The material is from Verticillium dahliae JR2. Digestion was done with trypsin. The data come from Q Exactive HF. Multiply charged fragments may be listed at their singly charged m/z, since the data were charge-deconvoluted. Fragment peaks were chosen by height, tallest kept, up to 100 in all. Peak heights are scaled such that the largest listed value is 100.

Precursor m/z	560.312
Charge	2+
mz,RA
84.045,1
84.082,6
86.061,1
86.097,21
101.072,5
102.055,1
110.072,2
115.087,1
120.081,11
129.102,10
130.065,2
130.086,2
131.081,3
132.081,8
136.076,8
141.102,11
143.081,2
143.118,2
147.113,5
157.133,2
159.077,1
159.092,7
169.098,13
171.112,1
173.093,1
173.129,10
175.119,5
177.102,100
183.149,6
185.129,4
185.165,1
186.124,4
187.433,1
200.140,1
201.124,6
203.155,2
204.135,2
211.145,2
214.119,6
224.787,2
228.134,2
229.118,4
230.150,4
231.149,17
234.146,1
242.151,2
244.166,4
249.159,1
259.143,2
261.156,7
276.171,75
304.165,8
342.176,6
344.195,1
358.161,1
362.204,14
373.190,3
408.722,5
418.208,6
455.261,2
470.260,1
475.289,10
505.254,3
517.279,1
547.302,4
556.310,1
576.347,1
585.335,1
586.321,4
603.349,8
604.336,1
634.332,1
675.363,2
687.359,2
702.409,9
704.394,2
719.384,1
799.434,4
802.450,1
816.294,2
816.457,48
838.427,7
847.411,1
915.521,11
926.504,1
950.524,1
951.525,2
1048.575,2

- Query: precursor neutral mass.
  The expression (m/z − 1.00728) × 2 evaluates to 1118.609 Da.

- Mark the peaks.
  147.113 [y1+], 204.135 [y2+], 261.156 [y3+], 362.204 [y4+], 475.289 [y5+], 603.349 [y6+], 702.409 [y7+], 816.457 [y8+], 915.521 [y9+], 304.165 [b2+], 418.208 [b3+], 517.279 [b4+], 129.102 [y1-H2O+], 130.086 [y1-NH3+], 186.124 [y2-H2O+], 344.195 [y4-H2O+], 585.335 [y6-H2O+], 586.321 [y6-NH3+], 799.434 [y8-NH3+], 177.102 [a1+], 276.171 [a2+], 131.081 [internal TG-CO], 159.077 [internal TG], 200.140 [internal VQ-CO], 214.119 [internal VN], 228.134 [internal VQ], 242.151 [internal QL], 342.176 [internal NVQ], 455.261 [internal NVQL], 84.045 [Imm-Q-NH3], 84.082 [Imm-K-NH3], 86.097 [Imm-L/I], 101.072 [Imm-Q], 120.081 [Imm-F]

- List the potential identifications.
  (+57.02)-FVNVQLTGGK, probability 0.85

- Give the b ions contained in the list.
  b2, b3 and b4.

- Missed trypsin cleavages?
  Zero missed sites.